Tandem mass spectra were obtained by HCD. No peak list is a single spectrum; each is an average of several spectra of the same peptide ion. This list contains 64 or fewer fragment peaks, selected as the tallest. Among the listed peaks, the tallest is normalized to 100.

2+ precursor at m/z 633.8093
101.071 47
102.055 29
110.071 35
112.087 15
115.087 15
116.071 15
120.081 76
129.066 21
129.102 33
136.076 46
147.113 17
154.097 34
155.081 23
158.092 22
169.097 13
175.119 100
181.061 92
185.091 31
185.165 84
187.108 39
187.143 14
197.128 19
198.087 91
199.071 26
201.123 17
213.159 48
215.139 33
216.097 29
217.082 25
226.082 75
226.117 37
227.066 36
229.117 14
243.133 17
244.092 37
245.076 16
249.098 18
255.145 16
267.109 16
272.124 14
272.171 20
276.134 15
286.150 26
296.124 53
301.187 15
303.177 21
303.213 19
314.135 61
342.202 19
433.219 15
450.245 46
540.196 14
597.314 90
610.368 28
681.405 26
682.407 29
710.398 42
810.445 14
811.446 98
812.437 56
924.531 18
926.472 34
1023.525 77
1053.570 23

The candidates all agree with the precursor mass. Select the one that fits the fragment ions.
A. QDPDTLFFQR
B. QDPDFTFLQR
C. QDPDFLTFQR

Select A (QDPDTLFFQR).

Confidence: firm, 99%
Fragment matches:
a1+: 101.071
immonium R-NH3: 112.087
immonium F: 120.081
y1-NH3+: 158.092
y1+: 175.119
a2+: 216.097
b2-H2O+: 226.082
b2-NH3+: 227.066
b2+: 244.092
y2-NH3+: 286.150
internal PDT-H2O: 296.124
y2+: 303.177
internal PDT: 314.135
y3-NH3+: 433.219
y3+: 450.245
b5-NH3+: 540.196
y4+: 597.314
y5+: 710.398
y6+: 811.446
y6+ isotope: 812.437
y7+: 926.472
y8+: 1023.525